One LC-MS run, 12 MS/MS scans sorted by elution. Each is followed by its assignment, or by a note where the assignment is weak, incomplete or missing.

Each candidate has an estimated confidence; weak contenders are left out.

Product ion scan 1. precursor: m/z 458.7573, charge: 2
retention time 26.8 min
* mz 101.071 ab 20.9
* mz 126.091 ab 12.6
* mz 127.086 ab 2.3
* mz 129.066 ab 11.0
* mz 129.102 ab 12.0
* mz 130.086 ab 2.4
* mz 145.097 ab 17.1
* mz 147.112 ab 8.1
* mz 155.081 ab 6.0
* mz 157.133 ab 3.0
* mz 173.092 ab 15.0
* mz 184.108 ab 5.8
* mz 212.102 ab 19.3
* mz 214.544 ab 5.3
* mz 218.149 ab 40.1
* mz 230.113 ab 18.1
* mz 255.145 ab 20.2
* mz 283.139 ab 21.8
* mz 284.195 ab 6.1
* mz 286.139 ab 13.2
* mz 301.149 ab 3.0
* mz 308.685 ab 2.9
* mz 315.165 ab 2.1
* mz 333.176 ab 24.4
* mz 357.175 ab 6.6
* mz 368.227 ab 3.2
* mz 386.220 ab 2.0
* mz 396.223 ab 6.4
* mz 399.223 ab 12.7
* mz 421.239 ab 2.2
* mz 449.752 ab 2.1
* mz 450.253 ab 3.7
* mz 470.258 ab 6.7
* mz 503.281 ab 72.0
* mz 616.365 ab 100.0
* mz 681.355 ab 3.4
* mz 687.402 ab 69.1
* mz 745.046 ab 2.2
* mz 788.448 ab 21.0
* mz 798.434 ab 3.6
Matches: {"GATAIK(+42.01)DAK": "99%"}
Mods: acetylation on K6
Annotation: 147.112 y(1); 218.149 y(2); 333.176 y(3); 503.281 y(4); 616.365 y(5); 308.685 y(5)^2+; 687.402 y(6); 788.448 y(7); 129.066 b(2); 230.113 b(3); 301.149 b(4); 129.102 y(1)-18; 130.086 y(1)-17; 315.165 y(3)-18; 421.239 y(8)-18^2+; 212.102 b(3)-18; 283.139 b(4)-18; 396.223 b(5)-18; 681.355 b(7)-18; 101.071 a(2); 449.752 precursor-18^2+; 145.097 internal-AT-28; 155.081 internal-AT-18; 173.092 internal-AT; 284.195 internal-IK(+42.01); 286.139 internal-K(+42.01)D; 357.175 internal-K(+42.01)DA; 399.223 internal-IK(+42.01)D; 470.258 internal-AIK(+42.01)D; 126.091 K(ac)-17 immonium

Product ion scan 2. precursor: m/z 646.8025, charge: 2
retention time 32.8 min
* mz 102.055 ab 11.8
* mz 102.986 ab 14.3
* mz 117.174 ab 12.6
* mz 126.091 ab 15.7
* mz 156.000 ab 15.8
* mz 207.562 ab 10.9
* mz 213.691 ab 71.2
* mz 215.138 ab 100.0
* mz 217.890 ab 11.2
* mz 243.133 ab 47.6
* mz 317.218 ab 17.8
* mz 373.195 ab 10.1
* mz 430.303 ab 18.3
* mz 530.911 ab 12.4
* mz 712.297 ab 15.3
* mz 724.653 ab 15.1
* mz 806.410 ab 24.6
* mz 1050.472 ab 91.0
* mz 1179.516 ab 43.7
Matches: {"LEDEC(+57.02)SELK(+42.01)K": "80%", "LEDEC(+57.02)SELKK(+42.01)": "20%"}
Annotation for the leading candidate: 317.218 y(2); 430.303 y(3); 806.410 y(6); 1050.472 y(8); 1179.516 y(9); 243.133 b(2); 215.138 a(2); 102.055 E immonium; 126.091 K(ac)-17 immonium

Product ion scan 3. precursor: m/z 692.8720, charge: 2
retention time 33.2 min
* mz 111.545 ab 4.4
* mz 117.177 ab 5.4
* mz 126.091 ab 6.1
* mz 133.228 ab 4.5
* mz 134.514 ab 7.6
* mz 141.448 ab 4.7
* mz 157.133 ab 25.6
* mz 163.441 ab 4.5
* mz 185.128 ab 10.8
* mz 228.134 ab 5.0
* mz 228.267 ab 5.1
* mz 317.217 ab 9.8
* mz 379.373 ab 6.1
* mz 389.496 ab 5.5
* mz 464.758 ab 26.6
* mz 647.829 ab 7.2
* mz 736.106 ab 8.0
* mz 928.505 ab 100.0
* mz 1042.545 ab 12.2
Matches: {"ALGTNPTNAEVK(+42.01)K": "80%", "ALGTNPTNAEVKK(+42.01)": "10%"}
Annotation for the leading candidate: 317.217 y(2); 928.505 y(8); 464.758 y(8)^2+; 1042.545 y(9); 185.128 b(2); 157.133 a(2); 126.091 K(ac)-17 immonium

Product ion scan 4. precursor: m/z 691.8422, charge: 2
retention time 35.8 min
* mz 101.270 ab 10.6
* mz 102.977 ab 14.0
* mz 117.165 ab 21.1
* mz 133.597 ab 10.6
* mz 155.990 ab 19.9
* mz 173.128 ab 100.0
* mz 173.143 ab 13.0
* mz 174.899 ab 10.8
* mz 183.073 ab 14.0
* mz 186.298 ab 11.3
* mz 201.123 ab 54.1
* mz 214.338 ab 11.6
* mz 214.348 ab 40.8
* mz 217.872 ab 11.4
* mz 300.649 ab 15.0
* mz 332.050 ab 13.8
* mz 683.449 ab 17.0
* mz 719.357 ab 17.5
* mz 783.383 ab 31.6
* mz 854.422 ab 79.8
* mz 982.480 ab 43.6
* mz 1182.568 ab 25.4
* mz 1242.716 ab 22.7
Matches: {"SLEAQADK(+42.01)YSTK": "60%", "SLEAQADKYSTK(+42.01)": "30%"}
Annotation for the leading candidate: 783.383 y(6); 854.422 y(7); 982.480 y(8); 1182.568 y(10); 201.123 b(2); 173.128 a(2)

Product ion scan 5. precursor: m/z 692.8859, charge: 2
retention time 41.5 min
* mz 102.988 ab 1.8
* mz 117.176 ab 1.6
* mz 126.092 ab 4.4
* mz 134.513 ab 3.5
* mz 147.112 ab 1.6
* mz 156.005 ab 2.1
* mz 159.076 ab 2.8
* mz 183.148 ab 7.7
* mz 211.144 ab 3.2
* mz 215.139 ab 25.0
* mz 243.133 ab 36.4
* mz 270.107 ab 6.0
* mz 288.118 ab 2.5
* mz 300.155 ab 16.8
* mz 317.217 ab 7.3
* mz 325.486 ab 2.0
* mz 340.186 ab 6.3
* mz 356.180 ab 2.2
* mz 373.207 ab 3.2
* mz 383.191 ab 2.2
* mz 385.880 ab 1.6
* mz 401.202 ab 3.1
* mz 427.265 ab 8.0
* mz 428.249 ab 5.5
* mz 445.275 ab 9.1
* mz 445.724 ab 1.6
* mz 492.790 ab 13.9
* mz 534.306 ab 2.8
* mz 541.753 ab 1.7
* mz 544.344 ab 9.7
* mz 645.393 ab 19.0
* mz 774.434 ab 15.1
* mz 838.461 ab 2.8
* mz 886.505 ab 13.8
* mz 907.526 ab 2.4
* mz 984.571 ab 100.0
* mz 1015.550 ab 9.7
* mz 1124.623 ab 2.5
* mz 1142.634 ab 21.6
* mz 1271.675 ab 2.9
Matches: {"IEGTPLETVQK(+42.01)K": "99%"}
Mods: acetylation on K11
Annotation: 147.112 y(1); 317.217 y(2); 445.275 y(3); 544.344 y(4); 645.393 y(5); 774.434 y(6); 984.571 y(8); 492.790 y(8)^2+; 1142.634 y(10); 1271.675 y(11); 243.133 b(2); 300.155 b(3); 401.202 b(4); 427.265 y(3)-18; 428.249 y(3)-17; 534.306 y(9)-18^2+; 1124.623 y(10)-18; 383.191 b(4)-18; 215.139 a(2); 373.207 a(4); 159.076 internal-GT; 183.148 internal-PL-28; 211.144 internal-PL; 270.107 internal-EGT-18; 288.118 internal-EGT; 340.186 internal-PLE; 126.092 K(ac)-17 immonium

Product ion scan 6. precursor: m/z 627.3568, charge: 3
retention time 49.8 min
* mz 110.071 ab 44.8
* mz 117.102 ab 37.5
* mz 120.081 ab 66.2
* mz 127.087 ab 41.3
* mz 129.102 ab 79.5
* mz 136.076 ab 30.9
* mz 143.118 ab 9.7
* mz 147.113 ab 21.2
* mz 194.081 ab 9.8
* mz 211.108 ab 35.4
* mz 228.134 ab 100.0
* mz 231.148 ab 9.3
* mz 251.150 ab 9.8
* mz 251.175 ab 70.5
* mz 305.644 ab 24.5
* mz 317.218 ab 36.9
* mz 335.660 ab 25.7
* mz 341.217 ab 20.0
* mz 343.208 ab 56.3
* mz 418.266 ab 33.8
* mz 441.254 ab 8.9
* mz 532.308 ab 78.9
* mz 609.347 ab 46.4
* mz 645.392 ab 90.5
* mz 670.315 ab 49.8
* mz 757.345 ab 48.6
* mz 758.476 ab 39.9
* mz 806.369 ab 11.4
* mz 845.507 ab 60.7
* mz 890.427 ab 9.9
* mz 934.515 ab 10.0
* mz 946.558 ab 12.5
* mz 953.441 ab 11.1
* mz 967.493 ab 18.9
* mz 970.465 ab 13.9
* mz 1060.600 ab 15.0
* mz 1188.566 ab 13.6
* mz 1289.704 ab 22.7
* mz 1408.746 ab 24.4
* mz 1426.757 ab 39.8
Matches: {"VQLLHTQNTSLINTK(+42.01)K": "99%"}
Mods: acetylation on K15
Annotation: 147.113 y(1); 317.218 y(2); 418.266 y(3); 532.308 y(4); 645.392 y(5); 758.476 y(6); 845.507 y(7); 946.558 y(8); 1060.600 y(9); 1289.704 y(11); 1426.757 y(12); 228.134 b(2); 341.217 b(3); 934.515 b(8); 129.102 y(1)-18; 1408.746 y(12)-18; 211.108 b(2)-17; 251.150 internal-LH; 110.071 H immonium; 143.118 K(ac) immonium

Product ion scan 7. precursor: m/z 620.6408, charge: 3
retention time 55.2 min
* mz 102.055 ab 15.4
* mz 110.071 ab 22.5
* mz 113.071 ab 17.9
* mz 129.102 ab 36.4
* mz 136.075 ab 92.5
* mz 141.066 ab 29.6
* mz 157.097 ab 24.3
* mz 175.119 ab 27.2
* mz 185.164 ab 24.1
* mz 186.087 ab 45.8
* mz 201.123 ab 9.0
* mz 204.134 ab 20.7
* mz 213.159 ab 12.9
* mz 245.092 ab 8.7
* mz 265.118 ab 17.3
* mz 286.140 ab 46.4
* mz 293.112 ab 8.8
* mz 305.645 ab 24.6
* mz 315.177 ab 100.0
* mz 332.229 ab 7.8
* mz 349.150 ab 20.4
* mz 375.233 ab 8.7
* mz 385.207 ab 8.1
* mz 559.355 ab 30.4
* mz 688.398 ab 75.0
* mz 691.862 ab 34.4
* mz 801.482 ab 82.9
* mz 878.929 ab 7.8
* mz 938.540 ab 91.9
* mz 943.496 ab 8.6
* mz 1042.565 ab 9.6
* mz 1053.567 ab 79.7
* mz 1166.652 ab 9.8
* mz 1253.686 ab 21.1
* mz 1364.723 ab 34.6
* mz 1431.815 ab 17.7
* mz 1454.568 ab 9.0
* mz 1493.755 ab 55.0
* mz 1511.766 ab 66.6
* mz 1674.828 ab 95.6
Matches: {"NAYEESLDHLETLK(+42.01)R": "99%"}
Mods: acetylation on K14
Annotation: 175.119 y(1); 559.355 y(4); 688.398 y(5); 801.482 y(6); 938.540 y(7); 1053.567 y(8); 1166.652 y(9); 1253.686 y(10); 691.862 y(11)^2+; 1511.766 y(12); 1674.828 y(13); 186.087 b(2); 349.150 b(3); 1364.723 y(11)-18; 1493.755 y(12)-18; 201.123 internal-SL; 265.118 internal-YE-28; 293.112 internal-YE; 102.055 E immonium; 110.071 H immonium; 136.075 Y immonium

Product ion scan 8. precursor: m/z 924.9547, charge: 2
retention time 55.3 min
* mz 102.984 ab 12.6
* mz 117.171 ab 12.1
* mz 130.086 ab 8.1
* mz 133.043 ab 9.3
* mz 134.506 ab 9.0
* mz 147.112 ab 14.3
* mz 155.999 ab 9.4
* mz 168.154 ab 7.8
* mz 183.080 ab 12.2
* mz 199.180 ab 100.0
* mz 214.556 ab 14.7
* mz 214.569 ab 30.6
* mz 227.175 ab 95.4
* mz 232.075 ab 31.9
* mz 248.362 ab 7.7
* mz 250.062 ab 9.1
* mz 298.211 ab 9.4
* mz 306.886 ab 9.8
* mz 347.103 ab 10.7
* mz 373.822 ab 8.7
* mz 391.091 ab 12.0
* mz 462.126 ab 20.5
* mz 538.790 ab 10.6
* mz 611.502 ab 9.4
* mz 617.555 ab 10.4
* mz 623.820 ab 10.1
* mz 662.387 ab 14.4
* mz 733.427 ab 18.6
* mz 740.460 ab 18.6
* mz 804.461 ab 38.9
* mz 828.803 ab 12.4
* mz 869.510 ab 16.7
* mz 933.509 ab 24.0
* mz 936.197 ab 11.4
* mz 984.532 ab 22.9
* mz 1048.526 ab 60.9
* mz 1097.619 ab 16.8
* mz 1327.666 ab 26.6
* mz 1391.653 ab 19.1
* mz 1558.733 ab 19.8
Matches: {"ILAC(+57.02)DDLDEAAK(+42.01)M(+15.99)VVK": "99%"}
Mods: carbamidomethylation on C4, acetylation on K12 and oxidation on M13
Annotation: 147.112 y(1); 662.387 y(5); 733.427 y(6); 804.461 y(7); 933.509 y(8); 1048.526 y(9); 1391.653 y(12); 227.175 b(2); 298.211 b(3); 130.086 y(1)-17; 740.460 y(7)-64; 869.510 y(8)-64; 984.532 y(9)-64; 1097.619 y(10)-64; 1327.666 y(12)-64; 1558.733 y(14)-64; 199.180 a(2); 232.075 internal-AC(+57.02); 347.103 internal-AC(+57.02)D; 391.091 internal-C(+57.02)DD; 462.126 internal-AC(+57.02)DD; 133.043 C(cam) immonium

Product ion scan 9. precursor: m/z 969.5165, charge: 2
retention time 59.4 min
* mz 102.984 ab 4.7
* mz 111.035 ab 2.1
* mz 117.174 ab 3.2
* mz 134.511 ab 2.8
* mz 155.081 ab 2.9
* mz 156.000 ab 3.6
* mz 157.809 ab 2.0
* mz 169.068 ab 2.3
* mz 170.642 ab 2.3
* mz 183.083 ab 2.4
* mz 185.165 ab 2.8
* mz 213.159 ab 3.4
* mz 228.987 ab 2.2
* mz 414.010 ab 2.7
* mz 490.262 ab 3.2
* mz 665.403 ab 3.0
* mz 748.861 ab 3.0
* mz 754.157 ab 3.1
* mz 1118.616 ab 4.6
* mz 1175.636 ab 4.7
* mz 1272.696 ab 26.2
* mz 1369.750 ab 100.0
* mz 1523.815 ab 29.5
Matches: {"VLDSPGPPGPITFK(+42.01)DVTR": "90%"}
Mods: acetylation on K14
Annotation: 490.262 y(4); 1118.616 y(9); 1175.636 y(10); 1272.696 y(11); 1369.750 y(12); 1523.815 y(14); 213.159 b(2); 185.165 a(2); 155.081 internal-PG

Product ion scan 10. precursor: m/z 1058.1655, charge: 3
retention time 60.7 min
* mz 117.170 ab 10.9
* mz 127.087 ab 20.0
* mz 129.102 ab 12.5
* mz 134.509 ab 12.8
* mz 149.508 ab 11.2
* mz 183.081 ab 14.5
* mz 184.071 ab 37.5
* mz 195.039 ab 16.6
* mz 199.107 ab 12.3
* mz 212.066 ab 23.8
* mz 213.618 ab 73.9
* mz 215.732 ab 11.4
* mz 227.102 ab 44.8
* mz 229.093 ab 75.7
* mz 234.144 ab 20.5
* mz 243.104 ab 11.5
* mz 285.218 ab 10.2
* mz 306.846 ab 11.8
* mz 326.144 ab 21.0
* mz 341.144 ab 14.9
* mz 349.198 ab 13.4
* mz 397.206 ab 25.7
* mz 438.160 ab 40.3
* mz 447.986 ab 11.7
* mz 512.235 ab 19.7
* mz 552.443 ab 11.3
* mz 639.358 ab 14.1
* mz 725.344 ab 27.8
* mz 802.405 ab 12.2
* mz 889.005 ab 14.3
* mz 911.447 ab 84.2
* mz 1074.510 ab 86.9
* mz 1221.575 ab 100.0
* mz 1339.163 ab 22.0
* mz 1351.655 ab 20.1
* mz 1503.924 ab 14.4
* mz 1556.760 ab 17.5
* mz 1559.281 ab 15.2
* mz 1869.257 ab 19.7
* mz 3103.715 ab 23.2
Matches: {"NNPEPWNKLGPNEQYK(+42.01)FYSVNVDYSK": "55%", "NNPEPWNK(+42.01)LGPNEQYKFYSVNVDYSK": "35%"}
Annotation for the leading candidate: 234.144 y(2); 397.206 y(3); 199.107 y(3)^2+; 512.235 y(4); 725.344 y(6); 911.447 y(8); 1074.510 y(9); 1221.575 y(10); 229.093 b(2); 326.144 b(3); 129.102 y(1)-18; 212.066 b(2)-17; 438.160 b(4)-17; 227.102 internal-PE; 341.144 internal-NPE; 639.358 internal-PWNKL

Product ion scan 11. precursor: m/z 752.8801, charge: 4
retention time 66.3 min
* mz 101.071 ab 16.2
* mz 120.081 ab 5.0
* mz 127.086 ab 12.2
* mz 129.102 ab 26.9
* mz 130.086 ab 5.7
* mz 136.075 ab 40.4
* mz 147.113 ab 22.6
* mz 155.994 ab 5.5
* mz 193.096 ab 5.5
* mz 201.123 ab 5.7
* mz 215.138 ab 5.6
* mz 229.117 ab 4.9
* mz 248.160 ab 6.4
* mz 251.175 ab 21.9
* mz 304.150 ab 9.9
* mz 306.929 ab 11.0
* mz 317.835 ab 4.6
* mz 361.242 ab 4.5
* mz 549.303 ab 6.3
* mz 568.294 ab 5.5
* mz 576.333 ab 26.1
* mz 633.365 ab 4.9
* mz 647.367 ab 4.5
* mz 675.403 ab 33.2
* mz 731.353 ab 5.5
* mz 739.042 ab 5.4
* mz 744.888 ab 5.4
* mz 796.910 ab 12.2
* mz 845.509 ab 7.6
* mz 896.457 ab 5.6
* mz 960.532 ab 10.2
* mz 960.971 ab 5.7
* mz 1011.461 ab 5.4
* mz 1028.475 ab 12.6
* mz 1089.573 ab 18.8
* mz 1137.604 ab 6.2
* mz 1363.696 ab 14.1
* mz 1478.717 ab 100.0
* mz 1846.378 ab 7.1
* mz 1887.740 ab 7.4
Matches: {"KALQEAHQQTLDDLQAEEDK(+42.01)VNTLTK": "90%"}
Mods: acetylation on K20
Annotation: 147.113 y(1); 248.160 y(2); 361.242 y(3); 576.333 y(5); 675.403 y(6); 845.509 y(7); 960.532 y(8); 1089.573 y(9); 568.294 b(10)^2+; 1363.696 b(12); 1478.717 b(13); 129.102 y(1)-18; 130.086 y(1)-17; 731.353 b(13)-17^2+; 201.123 internal-LD-28; 215.138 internal-TL; 229.117 internal-LD; 101.071 Q immonium

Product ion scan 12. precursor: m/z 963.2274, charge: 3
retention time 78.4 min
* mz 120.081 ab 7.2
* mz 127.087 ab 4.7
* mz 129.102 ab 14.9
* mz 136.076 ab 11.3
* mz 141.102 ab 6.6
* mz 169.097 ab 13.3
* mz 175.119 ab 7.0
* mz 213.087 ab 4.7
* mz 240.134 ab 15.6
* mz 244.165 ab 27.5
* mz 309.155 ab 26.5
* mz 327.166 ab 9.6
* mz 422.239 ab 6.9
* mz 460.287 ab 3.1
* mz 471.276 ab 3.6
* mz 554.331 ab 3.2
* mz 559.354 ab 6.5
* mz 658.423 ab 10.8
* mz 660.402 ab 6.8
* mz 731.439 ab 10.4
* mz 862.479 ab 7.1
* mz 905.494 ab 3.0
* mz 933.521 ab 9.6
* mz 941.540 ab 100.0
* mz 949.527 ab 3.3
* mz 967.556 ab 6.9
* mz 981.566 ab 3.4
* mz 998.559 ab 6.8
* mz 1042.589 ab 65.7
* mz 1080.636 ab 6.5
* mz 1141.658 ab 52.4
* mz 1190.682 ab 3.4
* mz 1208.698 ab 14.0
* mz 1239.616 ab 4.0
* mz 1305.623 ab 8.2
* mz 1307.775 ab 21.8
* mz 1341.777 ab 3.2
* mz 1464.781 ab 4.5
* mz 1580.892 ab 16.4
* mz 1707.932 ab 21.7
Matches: {"VGGINLLTAGALAGVPAASLVTPADVIK(+42.01)TR": "90%"}
Mods: acetylation on K28
Annotation: 175.119 y(1); 559.354 y(4); 658.423 y(5); 941.540 y(8); 471.276 y(8)^2+; 1042.589 y(9); 1141.658 y(10); 1341.777 y(12); 1580.892 y(15); 554.331 b(6); 967.556 b(11); 1080.636 b(12); 1208.698 b(14); 1307.775 b(15); 1190.682 b(14)-18; 129.102 a(2); 141.102 internal-PA-28; 169.097 internal-PA; 240.134 internal-PAA; 327.166 internal-PAAS

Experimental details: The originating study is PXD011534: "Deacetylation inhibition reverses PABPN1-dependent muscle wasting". Source organism: Mus musculus. Conditions of this sample: genotype: PABPN1 knockdown (shRNA); extract: acetyl-lysine peptide enrichment. The protease used was trypsin. Recorded on Q Exactive.